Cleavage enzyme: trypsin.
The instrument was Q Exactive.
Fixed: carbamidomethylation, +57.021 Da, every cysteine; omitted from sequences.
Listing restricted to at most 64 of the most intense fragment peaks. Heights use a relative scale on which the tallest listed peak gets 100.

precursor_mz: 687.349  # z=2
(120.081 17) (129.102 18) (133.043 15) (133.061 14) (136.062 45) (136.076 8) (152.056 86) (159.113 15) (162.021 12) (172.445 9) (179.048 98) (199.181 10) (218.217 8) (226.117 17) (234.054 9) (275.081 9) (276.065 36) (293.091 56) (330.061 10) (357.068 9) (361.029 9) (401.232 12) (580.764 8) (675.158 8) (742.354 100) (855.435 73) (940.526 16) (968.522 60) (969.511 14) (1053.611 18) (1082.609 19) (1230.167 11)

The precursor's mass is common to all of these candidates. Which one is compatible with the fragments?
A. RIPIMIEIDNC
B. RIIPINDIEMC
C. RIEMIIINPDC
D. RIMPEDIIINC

D; RIMPEDIIINC. Matched b and y ions by option: 2 for A, 1 for B, 1 for C and 6 for D.

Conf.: firm, 99%
Interpreted peaks: 179.05 is y(1), 293.09 is y(2), 401.23 is b(3), 742.35 is b(6), 855.44 is b(7), 968.52 is b(8), 275.08 is y(2)-H2O, 276.07 is y(2)-NH3, 940.53 is a(8), 133.04 is C(cam) immonium